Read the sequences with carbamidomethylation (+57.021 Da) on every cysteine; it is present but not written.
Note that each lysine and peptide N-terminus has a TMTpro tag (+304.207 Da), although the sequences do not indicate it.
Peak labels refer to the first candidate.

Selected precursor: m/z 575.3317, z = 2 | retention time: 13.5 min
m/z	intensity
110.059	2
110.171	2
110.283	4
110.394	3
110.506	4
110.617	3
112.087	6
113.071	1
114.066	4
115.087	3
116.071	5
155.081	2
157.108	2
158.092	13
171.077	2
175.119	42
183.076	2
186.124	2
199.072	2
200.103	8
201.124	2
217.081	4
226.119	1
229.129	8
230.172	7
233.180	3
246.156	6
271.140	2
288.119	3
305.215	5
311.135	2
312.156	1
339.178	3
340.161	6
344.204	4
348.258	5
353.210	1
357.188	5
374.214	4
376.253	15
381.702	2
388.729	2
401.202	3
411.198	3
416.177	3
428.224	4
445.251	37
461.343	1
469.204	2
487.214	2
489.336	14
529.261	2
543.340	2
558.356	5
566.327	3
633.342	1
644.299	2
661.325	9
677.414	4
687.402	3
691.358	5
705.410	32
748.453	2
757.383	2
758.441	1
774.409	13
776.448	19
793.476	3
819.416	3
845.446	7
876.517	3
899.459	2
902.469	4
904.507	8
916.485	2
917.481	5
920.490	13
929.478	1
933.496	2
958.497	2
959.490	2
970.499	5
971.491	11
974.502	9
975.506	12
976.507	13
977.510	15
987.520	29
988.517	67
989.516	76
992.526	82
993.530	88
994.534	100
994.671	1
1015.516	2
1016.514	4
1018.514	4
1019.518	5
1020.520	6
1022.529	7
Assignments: 175.119 (y1); 246.156 (y2); 374.214 (y3); 445.251 (y4); 661.325 (y6); 774.409 (y7); 376.253 (b1); 489.336 (b2); 705.410 (b4); 776.448 (b5); 904.507 (b6); 157.108 (y1-H2O); 158.092 (y1-NH3); 229.129 (y2-NH3); 357.188 (y3-NH3); 428.224 (y4-NH3); 644.299 (y6-NH3); 757.383 (y7-NH3); 558.356 (b3-H2O); 687.402 (b4-H2O); 758.441 (b5-H2O); 348.258 (a1); 461.343 (a2); 677.414 (a4); 748.453 (a5); 566.327 (precursor-H2O++); 271.140 (AQA internal); 288.119 (SEA internal); 401.202 (LSEA internal); 416.177 (SEAQ internal); 112.087 (imm R-NH3); 305.215 (whole tag)
Matches:
1. ALSEAQAR (confidence 99%)
Molecular formula: C42[13C]7H85N13[15N]2O16
Explained intensity: 29%
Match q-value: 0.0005
From protein: Serine/threonine-protein kinase N2 (PKN2, Q16513)
Location: 253-260
Order taken from the database: S3-E4

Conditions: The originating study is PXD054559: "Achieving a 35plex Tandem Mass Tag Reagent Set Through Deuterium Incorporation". The sample was taken from Homo sapiens. Experimental condition: material: cells. Digestion of the proteins employed trypsin. The peptide ions were fragmented by HCD.